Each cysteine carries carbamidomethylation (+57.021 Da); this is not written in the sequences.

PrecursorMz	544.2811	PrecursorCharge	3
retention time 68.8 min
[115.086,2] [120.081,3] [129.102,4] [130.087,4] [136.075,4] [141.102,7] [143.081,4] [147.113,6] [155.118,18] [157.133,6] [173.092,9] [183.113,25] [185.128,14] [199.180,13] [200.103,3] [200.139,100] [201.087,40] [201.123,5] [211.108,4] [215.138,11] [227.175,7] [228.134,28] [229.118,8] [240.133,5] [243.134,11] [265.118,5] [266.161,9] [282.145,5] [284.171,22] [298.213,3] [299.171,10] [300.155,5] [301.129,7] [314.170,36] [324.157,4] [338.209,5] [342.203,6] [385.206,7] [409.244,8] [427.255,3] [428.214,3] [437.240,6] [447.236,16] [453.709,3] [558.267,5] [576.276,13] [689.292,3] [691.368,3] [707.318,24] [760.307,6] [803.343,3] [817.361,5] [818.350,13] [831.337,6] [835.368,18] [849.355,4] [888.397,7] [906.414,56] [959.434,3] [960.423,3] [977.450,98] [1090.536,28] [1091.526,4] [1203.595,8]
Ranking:
#1 NLAELIAAQMEYHK (prob. 99%)
Formula: C72H115N19O22S
Monoisotopic mass: 1629.8185 Da
Explained intensity: 79%
Backbone bonds with an ion: 11 of 13
Taxon: Sordaria macrospora
Annotated peaks:
- int(AA-CO), 115.086
- y1-H2O, 129.102
- y1-NH3, 130.087
- Imm-Y, 136.075
- int(AA), 143.081
- y1, 147.113
- int(LA-CO), 157.133
- int(AE-CO), 173.092
- int(LA), 185.128
- int(LI-CO), 199.180
- int(AQ), 200.103
- a2, 200.139
- int(AE), 201.087
- b2-NH3, 211.108
- int(EL-CO), 215.138
- int(LI), 227.175
- b2, 228.134
- int(EL), 243.134
- y2-H2O, 266.161
- b3-NH3, 282.145
- y2, 284.171
- int(LIA), 298.213
- b3, 299.171
- int(YH), 301.129
- int(LAE), 314.170
- int(LAEL), 427.255
- b4, 428.214
- y3, 447.236
- y7++, 453.709
- y4-H2O, 558.267
- y4, 576.276
- y5, 707.318
- y6-H2O, 817.361
- y6-NH3, 818.350
- y7-H2O, 888.397
- y7, 906.414
- y8-H2O, 959.434
- y8-NH3, 960.423
- y8, 977.450
- y9, 1090.536

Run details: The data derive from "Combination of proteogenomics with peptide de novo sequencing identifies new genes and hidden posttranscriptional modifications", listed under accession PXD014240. Sample: Sordaria macrospora. Experimental condition: strain: R19027 (wild type); genotype: wild type; genome: PRJNA391581; material: mycelium; time: 7 days; medium: BMM liquid medium; method: trypsin digestion, pH 8. For digestion, trypsin was used.